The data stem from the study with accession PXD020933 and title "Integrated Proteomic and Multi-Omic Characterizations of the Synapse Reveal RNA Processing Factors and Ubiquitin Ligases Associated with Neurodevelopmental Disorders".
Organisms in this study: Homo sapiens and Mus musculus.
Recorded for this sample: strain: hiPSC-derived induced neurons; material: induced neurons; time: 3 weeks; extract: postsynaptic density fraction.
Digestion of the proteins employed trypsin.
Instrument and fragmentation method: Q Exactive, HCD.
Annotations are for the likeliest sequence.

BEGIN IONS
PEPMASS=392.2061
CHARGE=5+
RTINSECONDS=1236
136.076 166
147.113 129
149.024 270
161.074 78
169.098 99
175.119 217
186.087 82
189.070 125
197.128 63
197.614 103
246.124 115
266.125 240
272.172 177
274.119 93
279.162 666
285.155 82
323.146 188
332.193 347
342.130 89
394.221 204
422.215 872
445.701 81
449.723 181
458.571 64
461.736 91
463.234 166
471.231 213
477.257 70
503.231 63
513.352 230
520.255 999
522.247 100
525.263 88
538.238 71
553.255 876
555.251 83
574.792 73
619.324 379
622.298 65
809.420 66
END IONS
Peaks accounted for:
y1 +R	175.12
y4++ +PER	279.16
y7++ +PED	449.72
y9++ +LH	574.79
y11+++ +PQ	458.57
b7	809.42
Shortlist:
* LARQDPQLHPEDPERR (90%)
Modifications: none
Molecular formula: C82H133N29O27
Explained intensity: 15%
Bond coverage: 5 of 15
From protein: Large ribosomal subunit protein bL28m (MRPL28, Q13084)
Protein positions: 169-184
Protein's organism: Homo sapiens
Order not fixed by the main ion series: L1-D5, P6-Q7, L8-H9, P10-D12, P13-R15